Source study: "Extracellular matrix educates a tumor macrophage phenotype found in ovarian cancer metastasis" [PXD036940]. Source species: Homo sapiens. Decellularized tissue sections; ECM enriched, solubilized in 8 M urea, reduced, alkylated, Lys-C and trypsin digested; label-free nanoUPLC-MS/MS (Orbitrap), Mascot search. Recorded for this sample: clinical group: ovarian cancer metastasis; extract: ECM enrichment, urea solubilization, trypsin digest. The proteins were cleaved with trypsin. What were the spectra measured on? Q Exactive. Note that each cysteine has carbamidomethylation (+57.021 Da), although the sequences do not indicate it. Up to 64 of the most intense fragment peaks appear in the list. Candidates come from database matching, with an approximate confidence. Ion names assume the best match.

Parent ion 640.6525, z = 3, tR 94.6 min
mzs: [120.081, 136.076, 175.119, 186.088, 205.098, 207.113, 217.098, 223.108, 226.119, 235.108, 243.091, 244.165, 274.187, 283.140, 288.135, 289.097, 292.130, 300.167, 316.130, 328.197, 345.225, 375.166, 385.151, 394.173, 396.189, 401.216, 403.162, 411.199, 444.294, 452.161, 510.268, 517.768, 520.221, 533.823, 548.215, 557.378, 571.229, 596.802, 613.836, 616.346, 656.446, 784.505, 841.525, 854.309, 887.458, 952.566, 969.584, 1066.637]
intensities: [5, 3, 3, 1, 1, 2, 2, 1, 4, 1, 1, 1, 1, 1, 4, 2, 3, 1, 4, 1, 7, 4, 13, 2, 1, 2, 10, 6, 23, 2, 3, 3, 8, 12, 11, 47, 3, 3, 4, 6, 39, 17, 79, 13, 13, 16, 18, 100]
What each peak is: 175.119 (y1 +R) | 274.187 (y2 +V) | 345.225 (y3 +A) | 444.294 (y4 +V) | 557.378 (y5 +I) | 656.446 (y6 +V) | 784.505 (y7 +Q) | 841.525 (y8 +G) | 969.584 (y9 +Q) | 1066.637 (y10 +P) | 533.823 (y10^2) | 613.836 (y11^2 +C) | 316.130 (b3 +(-17.03)-QGF) | 403.162 (b4 +S) | 854.309 (b7 +YQC) | 328.197 (y3-NH3) | 952.566 (y9-NH3) | 385.151 (b4-H2O) | 548.215 (b5-H2O) | 288.135 (a3) | 375.166 (a4) | 186.088 (internal QG) | 205.098 (internal GF) | 207.113 (internal FS-CO) | 217.098 (internal FS-H2O) | 226.119 (internal PQ) | 235.108 (internal FS) | 283.140 (internal PQG) | 289.097 (internal QC) | 292.130 (internal YQ) | 411.199 (internal PQGQ) | 452.161 (internal YQC) | 510.268 (internal PQGQV) | 120.081 (F immonium) | 136.076 (Y immonium)
Best hit: (-17.03)-QGFSYQCPQGQVIVAVR (confident)
Molecular formula: C85H130N24O25S
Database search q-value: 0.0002
From protein: Dermatopontin (DPT, Q07507)
Protein positions: 44-60
Organism: Homo sapiens
Neutral mass: 1918.936 Da
Order taken from the database: Q1-F3, Y5-Q6